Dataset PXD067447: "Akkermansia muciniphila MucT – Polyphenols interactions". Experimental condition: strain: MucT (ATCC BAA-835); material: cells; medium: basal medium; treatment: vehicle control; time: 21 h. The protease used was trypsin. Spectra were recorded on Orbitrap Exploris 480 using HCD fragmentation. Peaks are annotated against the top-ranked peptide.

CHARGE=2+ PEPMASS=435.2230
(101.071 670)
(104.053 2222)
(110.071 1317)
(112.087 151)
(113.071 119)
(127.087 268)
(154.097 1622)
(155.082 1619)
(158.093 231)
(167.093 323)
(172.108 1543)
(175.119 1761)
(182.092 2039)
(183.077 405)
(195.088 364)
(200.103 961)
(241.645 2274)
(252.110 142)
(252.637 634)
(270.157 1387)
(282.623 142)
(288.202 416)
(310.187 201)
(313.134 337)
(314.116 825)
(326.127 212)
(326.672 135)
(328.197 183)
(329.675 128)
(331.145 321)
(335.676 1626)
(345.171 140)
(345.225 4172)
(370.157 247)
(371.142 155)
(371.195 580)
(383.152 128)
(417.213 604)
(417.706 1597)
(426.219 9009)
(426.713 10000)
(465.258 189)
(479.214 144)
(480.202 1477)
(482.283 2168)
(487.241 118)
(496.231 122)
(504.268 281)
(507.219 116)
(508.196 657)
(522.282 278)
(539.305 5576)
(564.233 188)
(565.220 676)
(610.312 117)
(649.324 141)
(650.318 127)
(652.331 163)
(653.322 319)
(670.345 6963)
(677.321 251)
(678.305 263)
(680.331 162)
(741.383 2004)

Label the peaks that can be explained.
426.713 prec-NH3++; 426.219 prec-H2O++; 670.345 y(6)+; 539.305 y(5)+; 345.225 y(3)+; 241.645 y(4)++; 104.053 imm. M; 482.283 y(4)+; 182.092 b(2)-H2O+; 741.383 y(7)+; 175.119 y(1)+; 335.676 y(6)++; 172.108 a(2)+; 270.157 y(5)++; 110.071 imm. H; 200.103 b(2)+; 314.116 b(3)-NH3+; 565.220 b(6)-NH3+; 101.071 a(1)+; 508.196 b(5)-NH3+; 371.195 y(7)++; 288.202 y(2)+; 183.077 b(2)-NH3+; 195.088 internal GH; 313.134 b(3)-H2O+; 167.093 internal GH-CO; 331.145 b(3)+; 653.322 y(6)-NH3+; 522.282 y(5)-NH3+; 678.305 b(7)-NH3+; 677.321 b(7)-H2O+; 370.157 b(4)-H2O+; 158.093 y(1)-NH3+; 326.127 internal MGH; 465.258 y(4)-NH3+; 564.233 b(6)-H2O+; 328.197 y(3)-NH3+; 371.142 b(4)-NH3+; 112.087 imm. R-NH3; 252.110 internal GHG; 282.623 b(6)-H2O++; 383.152 internal MGHG

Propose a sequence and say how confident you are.
- QAMGHGLR 99%

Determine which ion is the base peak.
The ion prec-NH3++ gives the peak at m/z 426.713; it corresponds to the whole peptide after loss of ammonia.

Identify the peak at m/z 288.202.
What appears at m/z 288.202 is y(2)+, namely the last 2 residues (LR), charge 1+.